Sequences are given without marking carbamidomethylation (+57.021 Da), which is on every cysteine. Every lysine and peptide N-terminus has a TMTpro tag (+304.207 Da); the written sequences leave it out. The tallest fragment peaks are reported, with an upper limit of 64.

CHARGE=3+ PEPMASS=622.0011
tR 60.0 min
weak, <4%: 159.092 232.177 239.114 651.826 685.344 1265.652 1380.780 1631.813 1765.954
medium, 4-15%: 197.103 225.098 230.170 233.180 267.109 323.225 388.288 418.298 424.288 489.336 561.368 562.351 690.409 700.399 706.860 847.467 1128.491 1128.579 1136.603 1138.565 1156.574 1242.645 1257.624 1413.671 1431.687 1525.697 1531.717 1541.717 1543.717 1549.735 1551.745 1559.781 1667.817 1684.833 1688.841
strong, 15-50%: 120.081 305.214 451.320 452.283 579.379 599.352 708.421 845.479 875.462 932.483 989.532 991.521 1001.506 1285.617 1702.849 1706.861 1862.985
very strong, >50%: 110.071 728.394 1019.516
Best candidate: FFEFGSHEQK (very strong, 99%)
Modifications: only the fixed ones | Calculated monoisotopic mass: 1862.9812 Da | Precursor mass error: +0.1 ppm | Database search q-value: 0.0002 | Protein's organism: Rattus norvegicus | Neutral mass: 1862.981 Da | Order not shown by the fragments: none
Peak annotations:
ion	m/z
Imm-H	110.071
Imm-F	120.081
SH-CO internal	197.103
SH internal	225.098
HE-CO internal	239.114
HE internal	267.109
cleaved tag	305.214
a1	424.288
y1	451.320
b1	452.283
y2-H2O	561.368
y2-NH3	562.351
y2	579.379
b2	599.352
y3-H2O	690.409
a3	700.399
y9^2	706.860
y3	708.421
b3	728.394
y4	845.479
a4	847.467
b4	875.462
b5	932.483
y6	989.532
a6	991.521
b6-H2O	1001.506
b6	1019.516
a7	1128.579
y7	1136.603
b7-H2O	1138.565
b7	1156.574
a8	1257.624
y8	1265.652
b8	1285.617
b9	1413.671

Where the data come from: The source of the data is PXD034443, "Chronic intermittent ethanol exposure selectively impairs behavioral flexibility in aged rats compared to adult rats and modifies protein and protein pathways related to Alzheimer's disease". Species sampled: Rattus norvegicus. Recorded for this sample: material: hippocampus; time: aged (70 weeks old at start); tmt mix: ethanol gavage and water gavage rats; fraction: 10. Digestion enzyme: trypsin. The instrument was Q Exactive HF.